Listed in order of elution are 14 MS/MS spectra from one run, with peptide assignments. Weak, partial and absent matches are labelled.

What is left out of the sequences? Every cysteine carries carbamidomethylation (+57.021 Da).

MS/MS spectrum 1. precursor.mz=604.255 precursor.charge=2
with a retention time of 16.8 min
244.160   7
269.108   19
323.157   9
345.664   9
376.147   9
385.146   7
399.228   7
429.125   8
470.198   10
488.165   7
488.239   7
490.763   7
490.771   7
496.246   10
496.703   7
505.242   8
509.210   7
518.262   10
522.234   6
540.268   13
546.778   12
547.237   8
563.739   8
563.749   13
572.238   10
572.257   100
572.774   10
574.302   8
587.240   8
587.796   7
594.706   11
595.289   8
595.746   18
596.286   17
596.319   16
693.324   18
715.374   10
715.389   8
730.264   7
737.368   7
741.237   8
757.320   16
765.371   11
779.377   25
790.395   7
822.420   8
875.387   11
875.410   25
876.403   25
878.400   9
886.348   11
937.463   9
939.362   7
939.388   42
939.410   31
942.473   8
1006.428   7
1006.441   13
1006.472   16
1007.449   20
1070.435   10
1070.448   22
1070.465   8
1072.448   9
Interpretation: HMCSLQEM[+15.9949]R 99%
Ions assigned:
y6	779.377
y7	939.410
y7(2+)	470.198
y8	1070.448
b2	269.108
b6	757.320
b7	886.348
y6-CH4SO	715.374
y7-CH4SO	875.410
p-CH4SO(2+)	572.257
p-NH3(2+)	595.746

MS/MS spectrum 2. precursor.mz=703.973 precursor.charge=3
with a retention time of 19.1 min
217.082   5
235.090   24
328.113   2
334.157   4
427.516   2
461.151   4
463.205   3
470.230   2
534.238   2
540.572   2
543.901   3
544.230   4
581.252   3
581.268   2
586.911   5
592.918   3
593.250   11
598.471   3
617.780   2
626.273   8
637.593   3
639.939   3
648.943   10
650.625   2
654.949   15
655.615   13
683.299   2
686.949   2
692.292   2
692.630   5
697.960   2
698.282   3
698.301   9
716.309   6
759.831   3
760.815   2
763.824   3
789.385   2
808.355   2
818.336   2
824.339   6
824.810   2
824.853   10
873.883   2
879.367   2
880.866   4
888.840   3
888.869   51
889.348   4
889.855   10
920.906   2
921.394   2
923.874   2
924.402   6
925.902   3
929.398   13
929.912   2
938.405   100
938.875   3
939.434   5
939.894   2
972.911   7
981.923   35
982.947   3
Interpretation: EKKPSEEEETEDSEEVSE 90%
Ions assigned:
y2	235.090
y3	334.157
y4	463.205
b12(2+)	716.309
b13(2+)	759.831
b14(2+)	824.339
b15(2+)	888.869
b16(2+)	938.405
b17(2+)	981.923
y2-H2O	217.082
b8-H2O	939.434
b8-H2O(2+)	470.230
b16-H2O(2+)	929.398
b17-H2O(2+)	972.911
p-H2O(3+)	697.960
p-NH3(3+)	698.282
internal-EDSE	461.151

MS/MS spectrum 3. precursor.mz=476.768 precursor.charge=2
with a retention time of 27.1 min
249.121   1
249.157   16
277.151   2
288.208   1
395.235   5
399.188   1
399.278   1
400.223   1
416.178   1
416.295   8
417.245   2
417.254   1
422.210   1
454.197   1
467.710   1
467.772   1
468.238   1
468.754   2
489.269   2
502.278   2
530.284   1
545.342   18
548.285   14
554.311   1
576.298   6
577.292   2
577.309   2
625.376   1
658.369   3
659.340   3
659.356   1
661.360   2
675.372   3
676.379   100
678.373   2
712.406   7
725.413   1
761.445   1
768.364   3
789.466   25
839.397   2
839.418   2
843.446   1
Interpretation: YIMEIRK 95%
Ions assigned:
y3	416.295
y4	545.342
y5	676.379
y6	789.466
y6(2+)	395.235
b2	277.151
y3-NH3	399.278
y5-H2O	658.369
y5-NH3	659.356
a2	249.157
p-H2O(2+)	467.772

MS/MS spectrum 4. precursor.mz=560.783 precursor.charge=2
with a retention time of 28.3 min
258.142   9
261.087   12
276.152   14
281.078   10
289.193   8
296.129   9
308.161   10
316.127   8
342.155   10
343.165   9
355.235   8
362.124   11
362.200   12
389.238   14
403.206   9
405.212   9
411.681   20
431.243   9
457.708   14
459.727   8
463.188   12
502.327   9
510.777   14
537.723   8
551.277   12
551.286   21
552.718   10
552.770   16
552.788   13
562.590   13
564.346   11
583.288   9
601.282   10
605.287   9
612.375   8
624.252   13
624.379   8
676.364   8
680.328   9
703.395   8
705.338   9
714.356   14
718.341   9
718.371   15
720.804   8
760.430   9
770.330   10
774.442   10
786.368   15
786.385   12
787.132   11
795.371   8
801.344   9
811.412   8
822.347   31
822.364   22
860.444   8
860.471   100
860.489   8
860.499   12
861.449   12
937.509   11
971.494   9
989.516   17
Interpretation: METEQIIEK 99%
Ions assigned:
y2	276.152
y3	389.238
y4	502.327
y7	860.471
y8	989.516
b2	261.087
y2-H2O	258.142
y5-H2O	612.375
y8-H2O	971.494
internal-QII	355.235

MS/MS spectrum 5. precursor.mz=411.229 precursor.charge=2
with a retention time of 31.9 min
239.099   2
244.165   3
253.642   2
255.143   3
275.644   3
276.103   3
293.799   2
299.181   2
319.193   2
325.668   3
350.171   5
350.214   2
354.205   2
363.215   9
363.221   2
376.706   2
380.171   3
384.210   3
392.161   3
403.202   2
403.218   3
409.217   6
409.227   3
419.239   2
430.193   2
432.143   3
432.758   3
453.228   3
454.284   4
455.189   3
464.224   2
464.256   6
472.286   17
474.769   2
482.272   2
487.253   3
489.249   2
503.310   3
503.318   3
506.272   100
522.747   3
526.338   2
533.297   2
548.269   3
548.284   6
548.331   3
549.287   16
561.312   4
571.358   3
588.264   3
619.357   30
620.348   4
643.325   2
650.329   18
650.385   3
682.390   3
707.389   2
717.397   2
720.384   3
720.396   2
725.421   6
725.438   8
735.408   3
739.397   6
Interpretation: TTIPFSR 90%
Ions assigned:
y3	409.217
y4	506.272
y4(2+)	253.642
y5	619.357
y6	720.396
y4-NH3	489.249

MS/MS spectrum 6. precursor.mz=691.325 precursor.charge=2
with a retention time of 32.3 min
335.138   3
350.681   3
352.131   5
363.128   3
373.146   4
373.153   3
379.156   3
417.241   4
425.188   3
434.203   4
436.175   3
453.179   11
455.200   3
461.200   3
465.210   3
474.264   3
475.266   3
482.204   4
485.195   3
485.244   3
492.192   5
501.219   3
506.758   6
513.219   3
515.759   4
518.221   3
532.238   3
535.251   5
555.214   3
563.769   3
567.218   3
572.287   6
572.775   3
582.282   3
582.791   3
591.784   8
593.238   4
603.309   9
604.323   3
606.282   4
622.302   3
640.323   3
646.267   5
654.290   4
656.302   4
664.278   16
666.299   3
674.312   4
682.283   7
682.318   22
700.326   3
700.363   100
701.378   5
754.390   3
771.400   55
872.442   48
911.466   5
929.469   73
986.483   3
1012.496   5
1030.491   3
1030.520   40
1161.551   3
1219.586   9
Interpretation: YGMTGTAPEGLER 99%
Ions assigned:
y3	417.241
y4	474.264
y5	603.309
y6	700.363
y6(2+)	350.681
y7	771.400
y8	872.442
y9	929.469
y10	1030.520
y10(2+)	515.759
y11	1161.551
b3	352.131
b4	453.179
b7	682.283
y9-H2O	911.466
y10-H2O	1012.496
y10-H2O(2+)	506.758
y11-NH3(2+)	572.775
b5-H2O	492.192
b6-H2O	593.238
b7-H2O	664.278
a7	654.290
p-H2O(2+)	682.318

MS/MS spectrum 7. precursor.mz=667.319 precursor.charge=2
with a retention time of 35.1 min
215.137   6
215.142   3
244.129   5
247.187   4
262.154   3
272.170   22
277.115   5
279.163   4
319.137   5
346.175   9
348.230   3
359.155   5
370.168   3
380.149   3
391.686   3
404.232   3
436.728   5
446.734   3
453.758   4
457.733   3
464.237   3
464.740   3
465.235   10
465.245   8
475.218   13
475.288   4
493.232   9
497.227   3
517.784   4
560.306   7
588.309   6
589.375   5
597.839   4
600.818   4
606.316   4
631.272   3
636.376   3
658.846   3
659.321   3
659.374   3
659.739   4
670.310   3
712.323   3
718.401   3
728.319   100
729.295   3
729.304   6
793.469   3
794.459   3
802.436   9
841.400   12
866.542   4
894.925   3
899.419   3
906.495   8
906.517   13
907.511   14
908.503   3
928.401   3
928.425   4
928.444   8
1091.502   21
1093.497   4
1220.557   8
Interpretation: IEYSLPEDDPR 99%
Ions assigned:
y2	272.170
y5	631.272
y6	728.319
y7	841.400
y8	928.444
y9	1091.502
y10	1220.557
b4	493.232
b5	606.316
y3-NH3	370.168
b4-H2O	475.218
b5-H2O	588.309
a2	215.137
a4	465.235
internal-EYS	380.149

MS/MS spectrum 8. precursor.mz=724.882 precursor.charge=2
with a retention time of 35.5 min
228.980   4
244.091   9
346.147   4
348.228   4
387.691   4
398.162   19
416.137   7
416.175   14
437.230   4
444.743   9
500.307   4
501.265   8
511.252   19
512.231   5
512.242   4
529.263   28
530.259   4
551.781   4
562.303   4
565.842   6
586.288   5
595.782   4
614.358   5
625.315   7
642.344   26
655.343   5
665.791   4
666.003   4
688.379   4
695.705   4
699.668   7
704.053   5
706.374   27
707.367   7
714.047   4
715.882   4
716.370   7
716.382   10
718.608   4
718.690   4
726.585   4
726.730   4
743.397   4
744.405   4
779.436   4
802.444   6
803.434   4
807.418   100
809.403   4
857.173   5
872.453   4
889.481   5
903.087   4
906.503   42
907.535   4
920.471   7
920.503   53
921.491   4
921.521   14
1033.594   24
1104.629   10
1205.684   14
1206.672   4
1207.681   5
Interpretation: NETALITGSTSGIGK 90%
Ions assigned:
y8	706.374
y9	807.418
y10	920.503
y11	1033.594
y12	1104.629
y13	1205.684
b2	244.091
b4	416.175
b5	529.263
b6	642.344
b7	743.397
b4-H2O	398.162
b5-H2O	511.252
b5-NH3	512.231
b6-NH3	625.315
a5	501.265
p-H2O(2+)	715.882
p-NH3(2+)	716.370

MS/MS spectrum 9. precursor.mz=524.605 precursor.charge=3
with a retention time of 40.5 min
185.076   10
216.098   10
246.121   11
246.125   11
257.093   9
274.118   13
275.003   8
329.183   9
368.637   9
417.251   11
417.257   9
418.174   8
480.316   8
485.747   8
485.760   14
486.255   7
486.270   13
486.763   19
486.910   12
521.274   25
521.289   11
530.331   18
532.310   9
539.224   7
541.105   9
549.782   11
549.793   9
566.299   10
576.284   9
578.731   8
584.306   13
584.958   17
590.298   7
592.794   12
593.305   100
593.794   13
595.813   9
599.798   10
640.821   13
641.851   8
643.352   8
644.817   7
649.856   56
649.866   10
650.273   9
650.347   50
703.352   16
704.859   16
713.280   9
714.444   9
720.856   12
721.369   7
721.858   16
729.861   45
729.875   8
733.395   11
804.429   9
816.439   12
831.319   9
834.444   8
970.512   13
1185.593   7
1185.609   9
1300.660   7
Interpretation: LCISGAGPLHEYVR 99%
Ions assigned:
y4	566.299
y5	703.352
y6	816.439
y8	970.512
y8(2+)	485.760
y9(2+)	521.274
y10(2+)	549.793
y11	1185.609
y11(2+)	593.305
y12(2+)	649.856
y13(2+)	729.861
y13(3+)	486.910
b2	274.118
y11-H2O(2+)	584.306
y13-H2O(2+)	720.856
a2	246.125
internal-SGA	216.098
internal-ISGA	329.183
internal-CISG	418.174

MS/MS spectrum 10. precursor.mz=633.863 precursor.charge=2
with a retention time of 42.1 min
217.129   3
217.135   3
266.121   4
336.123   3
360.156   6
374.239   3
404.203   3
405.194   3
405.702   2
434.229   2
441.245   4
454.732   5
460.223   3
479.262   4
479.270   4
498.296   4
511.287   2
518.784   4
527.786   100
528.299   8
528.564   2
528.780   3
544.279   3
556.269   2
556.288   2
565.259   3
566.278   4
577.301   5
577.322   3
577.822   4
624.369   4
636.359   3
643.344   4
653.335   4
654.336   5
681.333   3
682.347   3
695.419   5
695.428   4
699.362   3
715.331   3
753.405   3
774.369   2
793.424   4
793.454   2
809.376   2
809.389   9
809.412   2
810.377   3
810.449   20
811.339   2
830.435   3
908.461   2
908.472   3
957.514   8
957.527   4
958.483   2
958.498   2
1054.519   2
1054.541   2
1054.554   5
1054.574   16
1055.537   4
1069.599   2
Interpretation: IVPFDALHQVK 99%
Ions assigned:
y3	374.239
y6	695.419
y7	810.449
y8	957.514
y8(2+)	479.262
y9	1054.574
y9(2+)	527.786
y10(2+)	577.322
b6	643.344
y7-NH3	793.424
y9-H2O(2+)	518.784
internal-PFD	360.156
internal-PFDAL	544.279
internal-PFDALH	681.333

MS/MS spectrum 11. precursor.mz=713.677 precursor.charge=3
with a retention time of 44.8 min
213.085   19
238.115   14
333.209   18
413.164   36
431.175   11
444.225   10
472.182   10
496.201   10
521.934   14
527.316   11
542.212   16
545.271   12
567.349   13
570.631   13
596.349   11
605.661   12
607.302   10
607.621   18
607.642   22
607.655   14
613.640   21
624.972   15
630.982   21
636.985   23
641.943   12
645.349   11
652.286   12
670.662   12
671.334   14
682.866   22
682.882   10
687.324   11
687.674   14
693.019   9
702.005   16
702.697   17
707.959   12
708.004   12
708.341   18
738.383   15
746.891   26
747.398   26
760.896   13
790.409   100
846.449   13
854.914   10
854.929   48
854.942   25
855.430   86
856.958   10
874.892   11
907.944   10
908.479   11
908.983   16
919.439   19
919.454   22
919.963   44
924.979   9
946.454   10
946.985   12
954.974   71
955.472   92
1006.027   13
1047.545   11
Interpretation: ETAEESQNYHLLYLDVSK 90%
Ions assigned:
y3	333.209
y11(2+)	682.866
y12(2+)	746.891
y13(2+)	790.409
y14(2+)	854.929
y15(2+)	919.454
y16(2+)	954.974
y16(3+)	636.985
y17(3+)	670.662
b4	431.175
y12-NH3(2+)	738.383
y16-NH3(2+)	946.454
b2-H2O	213.085
b4-H2O	413.164
b5-H2O	542.212
p-NH3(3+)	708.004
p-NH3(3+) iso1	708.341
y12(2+) iso1	747.398
y14(2+) iso1	855.430
y15(2+) iso1	919.963
y16(2+) iso1	955.472

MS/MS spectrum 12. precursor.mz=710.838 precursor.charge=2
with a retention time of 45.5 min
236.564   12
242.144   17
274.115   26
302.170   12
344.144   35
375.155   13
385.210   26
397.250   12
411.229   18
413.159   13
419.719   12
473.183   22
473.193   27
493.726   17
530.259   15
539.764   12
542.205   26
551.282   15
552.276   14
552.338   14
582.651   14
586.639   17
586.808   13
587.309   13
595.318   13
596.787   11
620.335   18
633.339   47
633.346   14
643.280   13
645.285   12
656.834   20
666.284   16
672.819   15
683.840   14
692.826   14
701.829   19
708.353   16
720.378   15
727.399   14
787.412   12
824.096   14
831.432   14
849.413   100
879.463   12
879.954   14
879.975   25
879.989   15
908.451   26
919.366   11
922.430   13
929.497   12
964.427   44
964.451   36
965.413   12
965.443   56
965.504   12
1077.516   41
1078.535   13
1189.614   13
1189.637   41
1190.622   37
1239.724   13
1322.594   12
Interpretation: VDELDSEMDVLR 90%
Ions assigned:
y5	633.339
y7	849.413
y8	964.451
y9	1077.516
b3	344.144
b8	919.366
y9-H2O(2+)	530.259
p-H2O(2+)	701.829
internal-DELD	473.183

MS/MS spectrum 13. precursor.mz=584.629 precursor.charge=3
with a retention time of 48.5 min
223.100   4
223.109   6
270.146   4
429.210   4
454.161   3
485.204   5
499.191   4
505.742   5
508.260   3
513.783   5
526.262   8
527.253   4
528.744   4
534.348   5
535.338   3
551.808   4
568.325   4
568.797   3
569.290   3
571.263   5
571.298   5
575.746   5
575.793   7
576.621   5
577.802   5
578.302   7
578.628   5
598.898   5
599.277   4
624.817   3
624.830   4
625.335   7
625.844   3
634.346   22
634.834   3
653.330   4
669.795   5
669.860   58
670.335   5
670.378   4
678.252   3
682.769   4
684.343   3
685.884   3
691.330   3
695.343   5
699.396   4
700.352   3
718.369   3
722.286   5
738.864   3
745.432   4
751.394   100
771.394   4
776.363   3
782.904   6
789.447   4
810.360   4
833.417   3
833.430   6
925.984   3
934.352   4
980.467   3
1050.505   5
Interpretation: SYYAIEGYRDIVFR 90%
Ions assigned:
y4	534.348
y9(2+)	577.802
y10(2+)	634.346
y11(2+)	669.860
y12(2+)	751.394
b4	485.204
y9-H2O(2+)	568.797
y9-NH3(2+)	569.290
y10-H2O(2+)	625.335
a2	223.109
p-H2O(3+)	578.628
y9(2+) iso1	578.302

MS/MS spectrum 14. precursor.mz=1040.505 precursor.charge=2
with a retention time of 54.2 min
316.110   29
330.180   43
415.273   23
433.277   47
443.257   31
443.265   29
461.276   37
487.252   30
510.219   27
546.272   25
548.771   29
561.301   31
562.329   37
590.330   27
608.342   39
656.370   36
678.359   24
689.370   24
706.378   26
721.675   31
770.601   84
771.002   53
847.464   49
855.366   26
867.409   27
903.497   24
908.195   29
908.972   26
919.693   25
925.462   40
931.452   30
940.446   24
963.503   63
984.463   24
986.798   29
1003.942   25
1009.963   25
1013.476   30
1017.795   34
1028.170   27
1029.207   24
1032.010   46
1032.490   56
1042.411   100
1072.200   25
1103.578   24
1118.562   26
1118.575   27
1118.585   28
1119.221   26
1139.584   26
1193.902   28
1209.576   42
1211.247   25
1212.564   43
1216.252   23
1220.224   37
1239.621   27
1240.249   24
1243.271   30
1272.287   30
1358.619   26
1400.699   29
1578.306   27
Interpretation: LFSIFSCSQYGTQEITAK 60%
Ions assigned:
y6	689.370
y8	847.464
b4	461.276
b5	608.342
b3-H2O	330.180
b4-H2O	443.265
b5-H2O	590.330
p-NH3(2+)	1032.010

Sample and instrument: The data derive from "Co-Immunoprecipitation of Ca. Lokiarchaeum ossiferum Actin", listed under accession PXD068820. Organism: Candidatus Lokiarchaeum ossiferum. Recorded for this sample: material: formaldehyde-crosslinked cell lysate; treatment: anti-Lokiactin antibody pull-down; extract: immunoprecipitation, on-bead digest. Cleaved with trypsin. Instrument used: timsTOF HT.